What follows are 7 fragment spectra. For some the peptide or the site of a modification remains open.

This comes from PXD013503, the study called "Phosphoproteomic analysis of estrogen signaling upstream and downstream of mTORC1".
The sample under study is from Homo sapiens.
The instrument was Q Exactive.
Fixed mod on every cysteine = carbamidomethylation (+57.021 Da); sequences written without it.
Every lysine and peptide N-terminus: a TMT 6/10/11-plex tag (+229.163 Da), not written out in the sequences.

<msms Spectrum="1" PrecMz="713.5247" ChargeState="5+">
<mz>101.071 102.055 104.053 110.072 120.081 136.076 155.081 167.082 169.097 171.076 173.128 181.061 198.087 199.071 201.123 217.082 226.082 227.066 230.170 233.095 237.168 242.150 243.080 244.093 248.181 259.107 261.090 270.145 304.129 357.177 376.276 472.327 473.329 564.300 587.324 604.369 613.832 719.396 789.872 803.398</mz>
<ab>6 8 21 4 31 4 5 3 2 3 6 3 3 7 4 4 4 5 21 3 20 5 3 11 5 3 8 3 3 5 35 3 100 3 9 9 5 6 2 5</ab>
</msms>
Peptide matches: no confident match

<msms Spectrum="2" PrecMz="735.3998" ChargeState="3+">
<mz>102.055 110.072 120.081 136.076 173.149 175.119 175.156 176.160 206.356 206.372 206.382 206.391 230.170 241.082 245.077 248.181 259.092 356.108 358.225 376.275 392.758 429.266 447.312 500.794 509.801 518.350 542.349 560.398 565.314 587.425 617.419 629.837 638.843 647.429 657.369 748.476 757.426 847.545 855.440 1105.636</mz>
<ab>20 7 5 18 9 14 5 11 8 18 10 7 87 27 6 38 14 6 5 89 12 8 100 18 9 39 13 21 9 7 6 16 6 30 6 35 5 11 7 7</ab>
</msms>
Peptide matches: no reliable match

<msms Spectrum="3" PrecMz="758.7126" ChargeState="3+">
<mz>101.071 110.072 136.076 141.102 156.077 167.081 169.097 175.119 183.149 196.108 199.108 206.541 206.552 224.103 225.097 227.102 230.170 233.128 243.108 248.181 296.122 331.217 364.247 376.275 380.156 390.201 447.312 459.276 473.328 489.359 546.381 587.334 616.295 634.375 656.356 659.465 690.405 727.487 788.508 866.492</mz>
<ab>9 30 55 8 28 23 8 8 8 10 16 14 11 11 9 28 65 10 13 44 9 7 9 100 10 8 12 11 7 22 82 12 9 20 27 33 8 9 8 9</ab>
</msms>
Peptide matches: {"TQQS(+79.97)PISNGS(+79.97)PELGIK": "75%", "TQQS(+79.97)PIS(+79.97)NGSPELGIK": "20%"}
Same sequence; the site is what is uncertain.
Peak annotations for the leading candidate: 101.071 = immonium Q; 230.170 = tag ion; 331.217 = b1; 376.275 = y1; 459.276 = b2; 489.359 = y2; 546.381 = y3; 587.334 = b3; 656.356 = b4-H3PO4; 659.465 = y4; 788.508 = y5; 866.492 = b6-H3PO4

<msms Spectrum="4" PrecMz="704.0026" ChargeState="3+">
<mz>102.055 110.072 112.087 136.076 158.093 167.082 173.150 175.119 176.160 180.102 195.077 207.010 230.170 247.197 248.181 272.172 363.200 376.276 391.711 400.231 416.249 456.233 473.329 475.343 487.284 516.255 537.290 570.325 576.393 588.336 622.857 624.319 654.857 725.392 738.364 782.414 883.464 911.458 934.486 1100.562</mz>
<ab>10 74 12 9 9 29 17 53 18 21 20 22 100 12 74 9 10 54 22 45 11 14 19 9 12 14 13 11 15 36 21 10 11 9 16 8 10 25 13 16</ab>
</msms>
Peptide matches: {"WATHGEPS(+79.97)PVNSHPQR selected as M+1": "99%"}
Peak annotations: 102.055 = immonium E; 110.072 = immonium H; 112.087 = immonium R-NH3; 158.093 = y1-NH3; 175.119 = y1; 230.170 = tag ion; 363.200 = b4²⁺; 391.711 = b5²⁺; 400.231 = y3; 416.249 = b1; 456.233 = b6²⁺; 487.284 = b2; 537.290 = y4; 570.325 = b3-H2O; 588.336 = b3; 624.319 = y5; 725.392 = b4; 738.364 = y6; 782.414 = b5; 883.464 = a6; 911.458 = b6; 934.486 = y8; 1100.562 = y10-H3PO4

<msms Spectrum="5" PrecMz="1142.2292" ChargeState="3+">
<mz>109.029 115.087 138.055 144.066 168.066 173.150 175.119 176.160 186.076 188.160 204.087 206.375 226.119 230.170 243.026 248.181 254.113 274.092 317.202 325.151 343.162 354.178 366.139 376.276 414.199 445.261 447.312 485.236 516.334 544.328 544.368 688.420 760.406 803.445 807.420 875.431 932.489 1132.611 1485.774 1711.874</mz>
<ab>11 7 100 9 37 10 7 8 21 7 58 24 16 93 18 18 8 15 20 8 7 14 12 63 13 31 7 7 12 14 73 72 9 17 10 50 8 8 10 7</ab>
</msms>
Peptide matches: unknown

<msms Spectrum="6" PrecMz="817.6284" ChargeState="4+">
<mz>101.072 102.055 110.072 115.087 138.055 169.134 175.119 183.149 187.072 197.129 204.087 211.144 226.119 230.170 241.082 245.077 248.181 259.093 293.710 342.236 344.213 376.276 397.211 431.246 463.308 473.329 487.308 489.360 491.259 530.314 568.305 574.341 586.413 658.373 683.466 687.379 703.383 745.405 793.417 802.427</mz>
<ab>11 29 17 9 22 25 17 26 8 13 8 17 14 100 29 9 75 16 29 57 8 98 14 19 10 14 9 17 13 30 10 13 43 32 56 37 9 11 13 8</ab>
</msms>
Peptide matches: unidentified

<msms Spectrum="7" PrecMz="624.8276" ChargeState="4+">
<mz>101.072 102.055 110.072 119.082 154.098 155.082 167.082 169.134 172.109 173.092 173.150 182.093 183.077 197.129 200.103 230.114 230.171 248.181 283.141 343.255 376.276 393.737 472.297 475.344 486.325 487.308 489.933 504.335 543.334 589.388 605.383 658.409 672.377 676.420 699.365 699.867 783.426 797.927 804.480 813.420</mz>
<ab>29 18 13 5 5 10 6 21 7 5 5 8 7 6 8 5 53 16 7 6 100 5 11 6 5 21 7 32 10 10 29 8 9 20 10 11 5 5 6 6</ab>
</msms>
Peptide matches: no peptide assigned